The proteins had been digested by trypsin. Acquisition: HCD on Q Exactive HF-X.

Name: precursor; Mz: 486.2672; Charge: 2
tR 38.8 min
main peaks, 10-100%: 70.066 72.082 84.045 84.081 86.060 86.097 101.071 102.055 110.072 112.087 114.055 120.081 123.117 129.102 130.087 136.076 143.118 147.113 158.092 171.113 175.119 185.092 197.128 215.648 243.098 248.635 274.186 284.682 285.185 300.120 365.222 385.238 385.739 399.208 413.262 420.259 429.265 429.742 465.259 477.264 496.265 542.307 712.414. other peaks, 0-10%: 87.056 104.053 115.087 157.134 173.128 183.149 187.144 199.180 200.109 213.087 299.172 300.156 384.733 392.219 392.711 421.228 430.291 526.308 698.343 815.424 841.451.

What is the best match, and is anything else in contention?
[+42.0106]-AEGLERVR (prob. 99%)

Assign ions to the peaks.
72.082 (V immonium) | 84.045 (E-H2O immonium) | 86.060 (a1) | 86.097 (L/I immonium) | 102.055 (E immonium) | 112.087 (R-NH3 immonium) | 114.055 (b1) | 143.118 (GL-CO internal) | 158.092 (y1-NH3) | 171.113 (GL internal) | 175.119 (y1) | 243.098 (b2) | 274.186 (y2) | 300.120 (b3) | 300.156 (EGL internal) | 365.222 (y6 2+) | 399.208 (b7 2+) | 413.262 (y3-NH3) | 421.228 (y7-NH3 2+) | 429.742 (y7 2+) | 430.291 (y3) | 477.264 (prec-H2O 2+) | 542.307 (y4-NH3) | 698.343 (b6) | 712.414 (y6-NH3) | 841.451 (y7-NH3)

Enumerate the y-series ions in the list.
y1, y2, y3, y6 and y7.